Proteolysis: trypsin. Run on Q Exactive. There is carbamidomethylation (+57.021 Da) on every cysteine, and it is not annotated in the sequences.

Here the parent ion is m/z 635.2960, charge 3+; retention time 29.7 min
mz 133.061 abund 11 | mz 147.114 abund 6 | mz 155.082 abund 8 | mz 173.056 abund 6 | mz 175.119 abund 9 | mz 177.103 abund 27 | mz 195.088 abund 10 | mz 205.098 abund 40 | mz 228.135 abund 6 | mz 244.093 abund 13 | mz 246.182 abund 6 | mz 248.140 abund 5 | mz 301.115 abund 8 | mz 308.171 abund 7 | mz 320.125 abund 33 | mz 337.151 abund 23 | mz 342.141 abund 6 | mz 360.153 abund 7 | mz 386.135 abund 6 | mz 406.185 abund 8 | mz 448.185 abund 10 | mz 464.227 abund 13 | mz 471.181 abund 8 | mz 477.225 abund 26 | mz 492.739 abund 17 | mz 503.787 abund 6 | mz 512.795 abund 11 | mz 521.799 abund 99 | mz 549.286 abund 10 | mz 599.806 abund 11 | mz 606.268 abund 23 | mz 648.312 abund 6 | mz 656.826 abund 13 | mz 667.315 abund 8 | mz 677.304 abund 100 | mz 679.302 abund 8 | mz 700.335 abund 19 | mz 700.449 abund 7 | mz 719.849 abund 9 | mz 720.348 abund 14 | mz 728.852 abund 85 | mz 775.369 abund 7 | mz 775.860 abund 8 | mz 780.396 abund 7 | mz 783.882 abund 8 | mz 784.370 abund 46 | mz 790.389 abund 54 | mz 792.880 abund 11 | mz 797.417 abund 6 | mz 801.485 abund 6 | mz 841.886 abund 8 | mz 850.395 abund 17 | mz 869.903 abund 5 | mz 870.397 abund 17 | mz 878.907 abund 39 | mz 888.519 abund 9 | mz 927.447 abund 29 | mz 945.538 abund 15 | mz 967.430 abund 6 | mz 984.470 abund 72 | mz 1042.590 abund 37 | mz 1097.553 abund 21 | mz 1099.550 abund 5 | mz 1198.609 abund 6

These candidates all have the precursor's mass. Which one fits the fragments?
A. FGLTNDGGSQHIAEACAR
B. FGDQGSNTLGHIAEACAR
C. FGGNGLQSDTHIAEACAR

The answer is B.

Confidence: confident
Assigned peaks: 173.056 is internal-GD, 175.119 is y_1, 177.103 is a_2, 195.088 is internal-GH, 205.098 is b_2, 244.093 is internal-DQ, 301.115 is internal-GDQ, 308.171 is internal-LGH, 320.125 is b_3, 360.153 is internal-GSNT, 406.185 is y_3, 448.185 is b_4, 464.227 is y_8++, 477.225 is y_4, 492.739 is y_9++, 549.286 is y_10++, 599.806 is y_11++, 606.268 is y_5, 648.312 is y_12-NH3++, 656.826 is y_12++, 677.304 is y_6, 700.335 is y_13++, 719.849 is y_14-H2O++, 720.348 is y_14-H2O++ M+1, 728.852 is y_14++, 783.882 is y_15-H2O++, 784.370 is y_15-NH3++, 790.389 is y_7, 792.880 is y_15++, 841.886 is y_16-NH3++, 850.395 is y_16++, 869.903 is y_17-H2O++, 870.397 is y_17-NH3++, 878.907 is y_17++, 927.447 is y_8, 984.470 is y_9, 1097.553 is y_10, 1198.609 is y_11